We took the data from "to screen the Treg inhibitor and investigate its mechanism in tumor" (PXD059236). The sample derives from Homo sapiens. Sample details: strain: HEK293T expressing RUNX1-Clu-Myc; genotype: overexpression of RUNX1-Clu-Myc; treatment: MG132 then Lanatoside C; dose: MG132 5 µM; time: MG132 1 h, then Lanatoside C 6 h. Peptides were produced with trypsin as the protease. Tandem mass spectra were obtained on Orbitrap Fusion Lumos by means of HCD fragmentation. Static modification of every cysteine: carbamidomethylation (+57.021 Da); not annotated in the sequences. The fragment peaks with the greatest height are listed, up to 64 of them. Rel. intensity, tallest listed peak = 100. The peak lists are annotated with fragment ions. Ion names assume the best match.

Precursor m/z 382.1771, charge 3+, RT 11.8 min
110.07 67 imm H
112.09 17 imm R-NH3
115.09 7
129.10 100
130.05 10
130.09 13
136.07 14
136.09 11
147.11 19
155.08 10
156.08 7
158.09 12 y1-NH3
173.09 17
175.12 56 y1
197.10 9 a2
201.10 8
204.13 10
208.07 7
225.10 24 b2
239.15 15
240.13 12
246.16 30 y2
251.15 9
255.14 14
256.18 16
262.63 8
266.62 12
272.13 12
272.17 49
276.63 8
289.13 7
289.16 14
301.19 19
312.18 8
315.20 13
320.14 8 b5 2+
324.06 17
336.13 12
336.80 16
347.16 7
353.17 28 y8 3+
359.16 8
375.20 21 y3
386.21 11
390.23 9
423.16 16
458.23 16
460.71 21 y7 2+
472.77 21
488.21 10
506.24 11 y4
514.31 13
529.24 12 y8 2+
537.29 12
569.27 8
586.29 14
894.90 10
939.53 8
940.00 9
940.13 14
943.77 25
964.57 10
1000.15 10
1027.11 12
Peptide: SHREEMEAR
Match probability: 0.99
Could also be: none close
Molecular formula: C44H73N17O17S
Mass error: +0.3 ppm
Protein's organism: Homo sapiens
Measured neutral mass: 1143.509 Da